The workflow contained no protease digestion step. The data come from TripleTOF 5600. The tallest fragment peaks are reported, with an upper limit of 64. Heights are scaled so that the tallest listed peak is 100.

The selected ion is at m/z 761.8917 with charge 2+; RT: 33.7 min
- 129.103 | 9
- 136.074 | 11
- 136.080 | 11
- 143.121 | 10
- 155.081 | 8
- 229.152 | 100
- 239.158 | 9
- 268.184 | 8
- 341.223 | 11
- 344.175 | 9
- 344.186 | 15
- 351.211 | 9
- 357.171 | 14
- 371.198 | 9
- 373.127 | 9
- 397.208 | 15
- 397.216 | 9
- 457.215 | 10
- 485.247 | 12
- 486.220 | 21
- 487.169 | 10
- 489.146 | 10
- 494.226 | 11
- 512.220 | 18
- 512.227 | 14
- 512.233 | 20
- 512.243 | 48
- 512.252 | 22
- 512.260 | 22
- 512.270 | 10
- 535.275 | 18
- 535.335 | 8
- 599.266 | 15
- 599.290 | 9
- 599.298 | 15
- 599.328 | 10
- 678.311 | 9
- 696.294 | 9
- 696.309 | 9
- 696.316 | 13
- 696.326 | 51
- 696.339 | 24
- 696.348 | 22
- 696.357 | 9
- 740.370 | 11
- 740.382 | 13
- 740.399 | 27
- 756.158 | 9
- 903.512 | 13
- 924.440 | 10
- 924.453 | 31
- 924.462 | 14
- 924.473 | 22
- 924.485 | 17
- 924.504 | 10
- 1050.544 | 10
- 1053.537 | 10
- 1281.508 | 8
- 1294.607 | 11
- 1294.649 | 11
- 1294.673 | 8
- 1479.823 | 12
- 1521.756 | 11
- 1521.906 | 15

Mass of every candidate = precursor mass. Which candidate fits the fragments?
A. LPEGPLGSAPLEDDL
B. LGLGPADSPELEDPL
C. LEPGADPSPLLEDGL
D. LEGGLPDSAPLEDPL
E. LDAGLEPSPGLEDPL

E, LDAGLEPSPGLEDPL.

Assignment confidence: 99%
Fragment ions: {"y2": 229.152, "y3": 344.186, "y7": 740.382, "y9": 924.462, "y13": 1294.649, "b4": 357.171, "b6": 599.298, "b7": 696.357, "b11": 1050.544, "b13": 1294.607, "int(GLEP)": 397.208, "int(PGLED)": 512.233}